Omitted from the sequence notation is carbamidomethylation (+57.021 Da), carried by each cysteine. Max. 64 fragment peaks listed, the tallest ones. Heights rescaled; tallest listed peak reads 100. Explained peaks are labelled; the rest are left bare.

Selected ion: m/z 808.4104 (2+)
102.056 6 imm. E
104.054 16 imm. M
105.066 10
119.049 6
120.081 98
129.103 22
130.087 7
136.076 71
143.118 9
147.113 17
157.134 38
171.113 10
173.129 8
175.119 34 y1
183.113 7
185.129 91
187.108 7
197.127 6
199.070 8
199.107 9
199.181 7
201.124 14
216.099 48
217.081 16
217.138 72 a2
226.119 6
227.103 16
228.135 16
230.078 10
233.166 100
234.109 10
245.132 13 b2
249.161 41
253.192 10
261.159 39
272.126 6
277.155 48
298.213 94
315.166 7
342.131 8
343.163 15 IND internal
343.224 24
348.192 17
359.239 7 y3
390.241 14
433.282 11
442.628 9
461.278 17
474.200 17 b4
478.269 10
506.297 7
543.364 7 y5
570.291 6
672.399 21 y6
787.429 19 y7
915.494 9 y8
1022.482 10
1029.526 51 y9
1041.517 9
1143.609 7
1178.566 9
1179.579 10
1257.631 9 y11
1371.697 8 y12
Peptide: MINDLNQDELAAIR
Conf.: 0.99
Molecular formula: C67H114N20O24S | Calculated monoisotopic mass: 1614.8036 Da | Precursor error: +1.7 ppm | Bonds covered: 10 of 13 | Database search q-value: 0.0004 | Measured neutral mass: 1614.806 Da | Residues the ladder does not order: M1-I2, L10-A11, A12-I13

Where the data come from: Sample conditions: organism: Treponema sp. T19; material: cell pellet. The protease used was trypsin. Instrument of acquisition: Q Exactive.